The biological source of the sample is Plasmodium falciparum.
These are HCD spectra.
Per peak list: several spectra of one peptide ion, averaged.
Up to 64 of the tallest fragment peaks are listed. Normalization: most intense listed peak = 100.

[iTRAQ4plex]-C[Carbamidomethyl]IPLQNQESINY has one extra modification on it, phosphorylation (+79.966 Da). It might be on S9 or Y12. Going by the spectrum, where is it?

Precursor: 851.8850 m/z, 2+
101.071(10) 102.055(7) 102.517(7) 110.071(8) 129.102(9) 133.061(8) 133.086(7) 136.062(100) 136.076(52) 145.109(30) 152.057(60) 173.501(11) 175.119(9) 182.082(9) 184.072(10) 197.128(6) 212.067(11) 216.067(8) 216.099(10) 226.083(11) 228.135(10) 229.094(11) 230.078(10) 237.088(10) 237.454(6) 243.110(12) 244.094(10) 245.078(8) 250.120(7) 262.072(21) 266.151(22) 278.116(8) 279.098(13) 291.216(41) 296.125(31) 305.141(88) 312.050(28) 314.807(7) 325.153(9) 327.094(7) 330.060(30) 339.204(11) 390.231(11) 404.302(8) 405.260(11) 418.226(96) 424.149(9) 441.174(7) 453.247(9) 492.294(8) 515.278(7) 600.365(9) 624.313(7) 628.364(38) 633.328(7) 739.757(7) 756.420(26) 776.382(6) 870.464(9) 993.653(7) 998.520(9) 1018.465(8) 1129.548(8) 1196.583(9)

Site assignment: S9 ([iTRAQ4plex]-C[Carbamidomethyl]IPLQNQES[Phospho]INY). Compatible with y1 at 182.082 and y2 at 296.125: S9. Not compatible: Y12.

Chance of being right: 99%
Explained peaks:
101.07,imm Q
102.06,imm E
136.08,imm Y
145.11,tag ion
182.08,y1
278.12,y2-H2O
279.10,y2-NH3
296.13,y2
305.14,b1
339.20,int(PLQ)
390.23,a2
418.23,b2
453.25,int(PLQN)
515.28,b3
600.37,a4
628.36,b4
756.42,b5
870.46,b6
998.52,b7
1196.58,b9-H3PO4